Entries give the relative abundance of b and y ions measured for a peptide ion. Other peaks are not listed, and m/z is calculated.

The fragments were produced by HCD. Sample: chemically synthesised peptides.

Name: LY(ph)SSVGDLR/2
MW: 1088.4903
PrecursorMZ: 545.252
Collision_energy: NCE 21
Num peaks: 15
175.119 200 y1+
288.203 879 y2+
357.121 849 b2+
403.230 40 y3+
444.153 180 b3+
460.251 519 y4+
531.185 120 b4+
559.320 160 y5+
630.253 140 b5+
646.352 180 y6+
687.275 20 b6+
733.384 999 y7+
802.302 440 b7+
915.386 20 b8+
976.414 200 y8+

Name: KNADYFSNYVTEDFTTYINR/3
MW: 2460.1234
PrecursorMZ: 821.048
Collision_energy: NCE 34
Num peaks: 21
175.119 510 y1+
243.145 61 b2+
289.162 408 y2+
402.246 367 y3+
429.209 143 b4+
470.712 61 b8++
552.243 122 b9++
565.309 550 y4+
592.273 387 b5+
666.357 734 y5+
739.341 306 b6+
767.405 999 y6+
826.373 143 b7+
914.473 632 y7+
940.416 652 b8+
1029.500 530 y8+
1103.479 347 b9+
1158.543 306 y9+
1202.548 122 b10+
1259.590 571 y10+
1358.659 61 y11+

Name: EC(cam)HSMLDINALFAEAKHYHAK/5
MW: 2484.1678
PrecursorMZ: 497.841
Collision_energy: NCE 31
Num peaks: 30
147.113 170 y1+
218.150 160 y2+
219.115 180 y5+++
355.209 150 y3+
392.217 30 y6++
401.209 50 y10+++
427.139 20 b3+
427.735 110 y7++
437.165 210 b7++
492.257 130 y8++
493.707 120 b8++
514.171 50 b4+
518.272 130 y4+
527.775 549 y9++
550.729 160 b9++
586.247 110 b10++
601.309 999 y10++
645.212 70 b5+
655.331 280 y5+
657.851 210 y11++
693.370 70 y12++
750.391 80 y13++
758.296 80 b6+
783.426 120 y6+
854.463 130 y7+
873.323 450 b7+
983.506 70 y8+
986.407 140 b8+
1054.543 50 y9+
1171.487 20 b10+

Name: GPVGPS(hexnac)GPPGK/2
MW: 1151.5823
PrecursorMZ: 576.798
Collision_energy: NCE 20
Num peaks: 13
155.081 280 b2+
254.150 689 b3+
301.187 20 y3+
311.171 340 b4+
398.240 90 y4+
421.716 30 y7++
450.227 70 y8++
455.261 90 y5+
499.761 110 y9++
548.288 70 y10++
842.425 440 y7+
899.447 999 y8+
998.515 160 y9+

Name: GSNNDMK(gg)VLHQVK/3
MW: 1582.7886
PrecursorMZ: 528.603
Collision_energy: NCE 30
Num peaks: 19
145.061 420 b2+
147.113 330 y1+
246.181 170 y2+
256.153 100 y4++
259.104 30 b3+
312.695 120 y5++
362.229 230 y6++
374.240 250 y3+
483.298 270 y7++
511.299 759 y4+
548.818 509 y8++
606.332 669 y9++
619.214 30 b6+
624.383 619 y5+
663.353 999 y10++
720.375 929 y11++
723.451 549 y6+
965.589 150 y7+
1096.630 60 y8+